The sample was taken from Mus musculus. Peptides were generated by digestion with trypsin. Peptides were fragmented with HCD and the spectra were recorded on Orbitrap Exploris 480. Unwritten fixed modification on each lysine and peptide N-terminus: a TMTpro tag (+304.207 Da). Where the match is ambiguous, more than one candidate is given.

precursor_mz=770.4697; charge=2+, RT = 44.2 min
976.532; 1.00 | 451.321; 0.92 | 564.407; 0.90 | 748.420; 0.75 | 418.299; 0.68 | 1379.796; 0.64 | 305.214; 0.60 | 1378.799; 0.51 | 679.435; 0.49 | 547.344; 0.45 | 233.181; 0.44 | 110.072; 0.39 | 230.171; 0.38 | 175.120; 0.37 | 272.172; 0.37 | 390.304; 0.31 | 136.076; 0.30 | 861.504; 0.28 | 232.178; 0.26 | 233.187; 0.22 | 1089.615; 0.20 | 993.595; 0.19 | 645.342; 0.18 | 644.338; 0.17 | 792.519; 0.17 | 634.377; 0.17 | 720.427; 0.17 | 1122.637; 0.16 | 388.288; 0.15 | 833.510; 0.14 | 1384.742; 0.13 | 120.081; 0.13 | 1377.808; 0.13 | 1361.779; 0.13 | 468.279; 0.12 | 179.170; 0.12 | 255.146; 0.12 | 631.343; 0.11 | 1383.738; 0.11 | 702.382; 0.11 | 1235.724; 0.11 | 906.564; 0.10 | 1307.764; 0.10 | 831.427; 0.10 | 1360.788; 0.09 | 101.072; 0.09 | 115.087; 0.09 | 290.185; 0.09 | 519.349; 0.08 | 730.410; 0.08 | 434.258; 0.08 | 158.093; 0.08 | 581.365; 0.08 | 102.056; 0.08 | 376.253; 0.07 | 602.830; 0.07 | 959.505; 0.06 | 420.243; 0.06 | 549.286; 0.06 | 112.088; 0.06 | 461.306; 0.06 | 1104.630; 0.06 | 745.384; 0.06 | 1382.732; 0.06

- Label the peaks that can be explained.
  451.32 = y1 +K, 564.41 = y2 +L, 679.44 = y3 +D, 792.52 = y4 +I, 906.56 = y5 +N, 993.60 = y6 +S, 1122.64 = y7 +E, 418.30 = b1 +L, 547.34 = b2 +E, 634.38 = b3 +S, 748.42 = b4 +N, 861.50 = b5 +I, 976.53 = b6 +D, 1089.62 = b7 +L, 1104.63 = y7-H2O, 730.41 = b4-H2O, 959.51 = b6-NH3, 390.30 = a1, 519.35 = a2, 720.43 = a4, 833.51 = a5, 102.06 = Imm-E, 305.21 = intact tag

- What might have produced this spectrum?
  - LESNIDLK (very strong)

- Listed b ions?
  b1, b2, b3, b4, b5, b6 and b7.